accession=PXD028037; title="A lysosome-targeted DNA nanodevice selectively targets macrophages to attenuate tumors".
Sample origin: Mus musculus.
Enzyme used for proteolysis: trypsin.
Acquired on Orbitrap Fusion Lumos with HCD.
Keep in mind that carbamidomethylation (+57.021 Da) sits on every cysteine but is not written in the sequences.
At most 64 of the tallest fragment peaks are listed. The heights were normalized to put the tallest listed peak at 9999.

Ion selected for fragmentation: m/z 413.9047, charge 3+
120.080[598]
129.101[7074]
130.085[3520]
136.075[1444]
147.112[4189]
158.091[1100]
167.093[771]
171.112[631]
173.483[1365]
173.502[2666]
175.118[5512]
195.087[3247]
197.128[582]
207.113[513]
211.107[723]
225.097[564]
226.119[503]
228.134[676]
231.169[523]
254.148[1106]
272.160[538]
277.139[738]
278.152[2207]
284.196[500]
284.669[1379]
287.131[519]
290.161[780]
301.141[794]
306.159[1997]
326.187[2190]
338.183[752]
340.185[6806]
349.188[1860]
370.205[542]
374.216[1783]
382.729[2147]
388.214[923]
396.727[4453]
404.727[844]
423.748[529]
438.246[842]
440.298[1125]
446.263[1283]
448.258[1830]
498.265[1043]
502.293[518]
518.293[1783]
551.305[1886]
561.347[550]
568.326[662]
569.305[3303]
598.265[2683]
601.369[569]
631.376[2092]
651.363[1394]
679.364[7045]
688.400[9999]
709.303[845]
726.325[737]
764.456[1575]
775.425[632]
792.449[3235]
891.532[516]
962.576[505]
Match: HRVTGQIVAMK (confidence 0.99)
Formula: C53H94N18O14S
Precursor error: +0.4 ppm
Share of listed intensity explained: 44%
Bond coverage: 6 of 10
Observed mass: 1238.692 Da
Explained peaks: 129.101 [y1-H2O], 130.085 [y1-NH3], 147.112 [y1], 277.139 [b2-NH3], 278.152 [y2], 284.196 [int. IVA], 340.185 [b6++], 349.188 [y3], 388.214 [b7-NH3++], 396.727 [b7++], 446.263 [b8++], 448.258 [y4], 551.305 [b5], 561.347 [y5], 651.363 [a6], 679.364 [b6], 764.456 [a7], 775.425 [b7-NH3], 792.449 [b7]